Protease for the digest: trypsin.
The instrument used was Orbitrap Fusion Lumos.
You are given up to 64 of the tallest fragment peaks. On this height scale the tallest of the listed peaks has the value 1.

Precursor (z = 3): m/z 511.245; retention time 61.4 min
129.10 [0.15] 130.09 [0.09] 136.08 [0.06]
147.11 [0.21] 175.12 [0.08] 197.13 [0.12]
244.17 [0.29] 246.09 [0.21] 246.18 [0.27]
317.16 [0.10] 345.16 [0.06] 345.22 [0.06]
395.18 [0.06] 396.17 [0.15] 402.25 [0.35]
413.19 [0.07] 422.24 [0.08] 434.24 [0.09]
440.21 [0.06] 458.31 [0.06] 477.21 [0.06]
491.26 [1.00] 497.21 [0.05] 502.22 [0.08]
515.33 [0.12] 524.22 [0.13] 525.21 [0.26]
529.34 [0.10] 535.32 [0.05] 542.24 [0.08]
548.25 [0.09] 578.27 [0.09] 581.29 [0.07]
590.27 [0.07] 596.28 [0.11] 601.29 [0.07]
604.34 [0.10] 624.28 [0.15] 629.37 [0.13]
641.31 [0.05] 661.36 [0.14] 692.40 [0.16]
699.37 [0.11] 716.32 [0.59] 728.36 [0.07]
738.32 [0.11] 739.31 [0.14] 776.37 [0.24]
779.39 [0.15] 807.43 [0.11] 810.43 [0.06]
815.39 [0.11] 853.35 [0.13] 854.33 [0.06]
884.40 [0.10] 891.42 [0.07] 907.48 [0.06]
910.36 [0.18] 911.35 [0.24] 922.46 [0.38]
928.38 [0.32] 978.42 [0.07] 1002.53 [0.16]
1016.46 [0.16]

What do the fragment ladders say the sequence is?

Precursor m/z = 511.245, charge = 3+, neutral mass = 1530.713 Da.

y series, read from the C-terminus, beginning at water plus a proton (19.018):
y1 147.11: +128.09 = K
y2 246.18: +99.07 = V
y4 434.24: +188.06 = a gap, perhaps G + M, or S + T
y5 491.26: +57.02 = G
y6 604.34: +113.08 = L/I
y7 661.36: +57.02 = G
y9 891.42: +230.06 = tentatively D + D
Gap between the last y ion and the whole peptide (MH+): 640.30 = a gap, left open

b series, read from the N-terminus, starting from a proton (1.007):
b? 413.19: +412.18 = a gap, left open
b? 542.24: +129.05 = E
b? 641.31: +99.07 = V
b? 928.38: +287.07 = a gap, left open

Partial sequence: [gap 412.18]EV[gap 230.06]GLG[gap 188.06]VK. L is written for L/I.

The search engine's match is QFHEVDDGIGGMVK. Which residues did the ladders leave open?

QFH accounts for the 412.18 gap (calc. 412.186).
DD accounts for the 230.06 gap (calc. 230.054).
GM accounts for the 188.06 gap (calc. 188.062).
The peptide's calculated mass is 1530.714 Da.

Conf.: confident
Fragment ions:
y5 491.26
b8 928.38
y2 246.18
b4-NH3 525.21
b8-NH3 911.35
y1 147.11
internal GGM 246.09
b8-H2O 910.36
b5-NH3 624.28
b3-NH3 396.17
y1-H2O 129.10
b6-NH3 739.31
y7 661.36
b4-H2O 524.22
b7-H2O 853.35
b6-H2O 738.32
y6 604.34
y1-NH3 130.09
y4 434.24
b4 542.24
y9 891.42
b3 413.19
b7-NH3 854.33
internal GGMV 345.16
b3-H2O 395.18
b5 641.31